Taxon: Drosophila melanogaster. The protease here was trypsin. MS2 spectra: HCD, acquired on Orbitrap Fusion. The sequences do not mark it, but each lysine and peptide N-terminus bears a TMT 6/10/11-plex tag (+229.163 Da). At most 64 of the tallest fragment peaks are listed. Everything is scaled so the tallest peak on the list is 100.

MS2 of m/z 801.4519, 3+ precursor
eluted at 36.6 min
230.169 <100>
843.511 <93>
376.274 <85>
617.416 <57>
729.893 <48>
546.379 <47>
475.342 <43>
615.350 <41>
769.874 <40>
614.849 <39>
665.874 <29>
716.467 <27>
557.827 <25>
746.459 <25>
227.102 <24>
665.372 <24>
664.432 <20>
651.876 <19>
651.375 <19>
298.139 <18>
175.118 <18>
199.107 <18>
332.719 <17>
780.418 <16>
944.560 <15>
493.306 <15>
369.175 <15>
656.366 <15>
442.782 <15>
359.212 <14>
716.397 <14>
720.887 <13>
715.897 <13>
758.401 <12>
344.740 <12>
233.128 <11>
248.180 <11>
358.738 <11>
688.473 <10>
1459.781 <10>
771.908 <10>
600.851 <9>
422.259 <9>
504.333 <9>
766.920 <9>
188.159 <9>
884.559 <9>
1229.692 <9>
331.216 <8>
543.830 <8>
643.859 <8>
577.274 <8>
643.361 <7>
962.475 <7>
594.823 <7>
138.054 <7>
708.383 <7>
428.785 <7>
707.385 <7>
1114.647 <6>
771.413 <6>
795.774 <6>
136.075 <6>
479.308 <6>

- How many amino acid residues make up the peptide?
  Residues: 16.

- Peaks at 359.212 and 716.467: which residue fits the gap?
  Subtraction gives 357.255, which matches the residue mass of lysine (K) with a TMT 6/10/11-plex tag (357.258).

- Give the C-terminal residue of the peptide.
  The residue is lysine (K).

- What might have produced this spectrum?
  1. EKPATENTETPEAAVK 99%

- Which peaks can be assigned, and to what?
  199.11 is int TP; 227.10 is int PE; 230.17 is whole tag; 298.14 is int PEA; 331.22 is a1; 358.74 is b2^2; 359.21 is b1; 369.18 is int PEAA; 376.27 is y1; 422.26 is y6^2; 442.78 is b4^2; 475.34 is y2; 493.31 is b5^2; 546.38 is y3; 557.83 is b6^2; 614.85 is b7^2; 615.35 is b7^2 M+1; 617.42 is y4; 656.37 is b8-H2O^2; 665.37 is b8^2; 665.87 is b8^2 M+1; 688.47 is a2; 716.47 is b2; 720.89 is b9-H2O^2; 729.89 is b9^2; 746.46 is y5; 771.41 is b10-H2O^2; 771.91 is b10-NH3^2; 780.42 is b10^2; 795.77 is parent-NH3^3; 843.51 is y6; 884.56 is b4; 944.56 is y7; 1114.65 is b6

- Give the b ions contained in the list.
  b1, b2, b4, b5, b6, b7, b8, b9 and b10.